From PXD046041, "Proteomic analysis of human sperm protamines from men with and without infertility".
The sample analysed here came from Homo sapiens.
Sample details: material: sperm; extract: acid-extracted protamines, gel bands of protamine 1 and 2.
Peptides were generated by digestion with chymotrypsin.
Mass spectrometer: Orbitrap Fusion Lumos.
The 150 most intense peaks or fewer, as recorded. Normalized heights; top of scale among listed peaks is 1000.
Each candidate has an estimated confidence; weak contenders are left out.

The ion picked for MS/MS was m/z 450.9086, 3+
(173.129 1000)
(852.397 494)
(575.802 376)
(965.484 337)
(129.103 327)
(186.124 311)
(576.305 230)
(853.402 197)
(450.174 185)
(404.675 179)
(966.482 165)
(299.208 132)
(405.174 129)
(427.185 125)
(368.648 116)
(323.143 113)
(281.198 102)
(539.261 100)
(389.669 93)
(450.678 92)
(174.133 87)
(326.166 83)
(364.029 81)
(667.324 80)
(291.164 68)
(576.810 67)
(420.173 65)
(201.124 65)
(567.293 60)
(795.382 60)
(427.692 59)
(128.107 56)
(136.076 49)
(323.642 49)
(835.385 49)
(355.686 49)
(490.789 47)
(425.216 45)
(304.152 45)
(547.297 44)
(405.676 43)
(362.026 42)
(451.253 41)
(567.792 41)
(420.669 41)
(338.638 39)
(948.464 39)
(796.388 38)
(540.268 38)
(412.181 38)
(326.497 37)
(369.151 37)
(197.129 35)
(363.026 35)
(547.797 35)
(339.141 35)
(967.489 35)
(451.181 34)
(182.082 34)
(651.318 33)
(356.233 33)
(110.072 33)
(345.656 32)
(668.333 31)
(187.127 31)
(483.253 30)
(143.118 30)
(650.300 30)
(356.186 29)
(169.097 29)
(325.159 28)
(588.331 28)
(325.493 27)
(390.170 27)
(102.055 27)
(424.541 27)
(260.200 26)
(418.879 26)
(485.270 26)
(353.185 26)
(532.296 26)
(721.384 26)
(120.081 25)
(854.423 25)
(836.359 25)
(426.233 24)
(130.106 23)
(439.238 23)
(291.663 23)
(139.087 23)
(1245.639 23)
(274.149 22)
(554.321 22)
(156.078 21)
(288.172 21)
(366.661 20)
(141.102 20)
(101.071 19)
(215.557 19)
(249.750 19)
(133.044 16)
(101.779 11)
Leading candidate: SIGKIGGAQNRSY
Estimated confidence: near certain, 99%
Not ruled out: -
Theoretical neutral mass: 1349.7052 Da; Mass error: -0.9 ppm; Explained intensity: 56%; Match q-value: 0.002; From protein: Macrophage migration inhibitory factor (MIF, P14174); Location: 64-76; Measured neutral mass: 1349.704 Da
Ion assignments:
a2	173.129
y8	852.397
y11(2+)	575.802
y9	965.484
internal GK	186.124
y11(2+) 13C	576.305
y8 13C	853.402
y9 13C	966.482
internal IGK	299.208
y4	539.261
a2 13C	174.133
y5	667.324
y11(2+) 13C2	576.810
b2	201.124
y11-17(2+)	567.293
y7	795.382
immonium Y	136.076
y8-17	835.385
y3	425.216
y10(2+)	547.297
y11-17(2+) 13C	567.792
y9-17	948.464
y7 13C	796.388
y4 13C	540.268
y10(2+) 13C	547.797
y9 13C2	967.489
y1	182.082
internal GKIG	356.233
y5 13C	668.333
internal GK 13C	187.127
y9(2+)	483.253
y5-17	650.300
y5-18(2+)	325.159
immonium Q	101.071